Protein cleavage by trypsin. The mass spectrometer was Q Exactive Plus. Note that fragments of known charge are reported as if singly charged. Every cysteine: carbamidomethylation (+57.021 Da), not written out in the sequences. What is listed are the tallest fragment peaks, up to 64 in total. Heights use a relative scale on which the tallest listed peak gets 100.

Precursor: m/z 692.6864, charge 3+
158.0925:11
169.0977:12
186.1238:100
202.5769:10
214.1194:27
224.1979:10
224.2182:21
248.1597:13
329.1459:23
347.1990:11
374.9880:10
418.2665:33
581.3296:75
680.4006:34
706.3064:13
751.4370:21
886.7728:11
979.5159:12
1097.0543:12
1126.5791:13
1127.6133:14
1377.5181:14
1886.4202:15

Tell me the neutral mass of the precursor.
M = (m/z − 1.00728) × 3 = 2075.037 Da.

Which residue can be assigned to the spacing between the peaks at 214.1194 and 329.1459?
Delta = 115.0265; match: aspartate (D) (residue mass 115.0269).

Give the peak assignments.
248.1597 is y(2) +TK, 418.2665 is y(4) +GL, 581.3296 is y(5) +Y, 680.4006 is y(6) +V, 751.4370 is y(7) +A, 979.5159 is y(9) +NN, 1126.5791 is y(10) +F, 214.1194 is b(2) +NV, 329.1459 is b(3) +D, 186.1238 is a(2)

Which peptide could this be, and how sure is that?
NVDMTYIIFNNAVYGLTK, probability 0.99

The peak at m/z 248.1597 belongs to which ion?
m/z 248.1597 is y(2): the last 2 residues (TK), charge 1+.

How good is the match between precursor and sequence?
Calc. m/z 692.6872, error -1.2 ppm.